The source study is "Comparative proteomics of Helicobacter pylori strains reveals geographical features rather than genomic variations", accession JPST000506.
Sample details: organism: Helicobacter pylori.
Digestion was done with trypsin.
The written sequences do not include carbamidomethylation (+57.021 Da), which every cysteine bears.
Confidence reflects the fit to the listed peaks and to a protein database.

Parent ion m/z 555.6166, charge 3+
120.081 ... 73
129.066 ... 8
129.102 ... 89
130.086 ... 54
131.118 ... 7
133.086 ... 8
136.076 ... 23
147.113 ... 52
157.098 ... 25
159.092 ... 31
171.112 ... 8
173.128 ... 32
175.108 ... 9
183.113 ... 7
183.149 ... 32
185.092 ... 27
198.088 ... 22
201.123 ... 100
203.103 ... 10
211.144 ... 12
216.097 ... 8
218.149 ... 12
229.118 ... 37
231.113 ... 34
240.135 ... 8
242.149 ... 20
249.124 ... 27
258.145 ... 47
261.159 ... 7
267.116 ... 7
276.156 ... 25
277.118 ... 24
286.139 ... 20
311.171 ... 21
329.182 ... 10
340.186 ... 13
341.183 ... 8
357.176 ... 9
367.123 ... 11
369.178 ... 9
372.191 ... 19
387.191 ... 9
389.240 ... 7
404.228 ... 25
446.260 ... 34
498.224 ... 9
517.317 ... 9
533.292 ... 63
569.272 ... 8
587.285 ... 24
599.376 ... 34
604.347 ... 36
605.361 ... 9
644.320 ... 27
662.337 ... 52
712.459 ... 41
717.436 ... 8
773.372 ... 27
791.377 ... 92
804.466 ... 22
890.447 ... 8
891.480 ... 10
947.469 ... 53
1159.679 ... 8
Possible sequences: {"EFLQSLGVEESGLEK": "near certain"}
Modified residues: none
Elemental formula: C73H117N17O27
Precursor error: -1.5 ppm
Bonds covered: 10 of 14
Order not fixed by the main ion series: E1-F2, L3-L6
Interpreted peaks: imm. F at 120.081, y1-H2O at 129.102, y1-NH3 at 130.086, y1 at 147.113, int GV at 157.098, int LG at 171.112, int SL-CO at 173.128, int SL-H2O at 183.113, int QS-H2O at 198.088, int SL at 201.123, int QS at 216.097, int VE at 229.118, int LQ at 242.149, a2 at 249.124, y2-H2O at 258.145, int FL at 261.159, y2 at 276.156, b2 at 277.118, int GVE at 286.139, int LQS-H2O at 311.171, int LQS at 329.182, b3-H2O at 372.191, y7-H2O²⁺ at 387.191, y3 at 389.240, y4 at 446.260, y5 at 533.292, b5-H2O at 587.285, y6-H2O at 644.320, y6 at 662.337, y7-H2O at 773.372, y7 at 791.377, y8 at 890.447, y9 at 947.469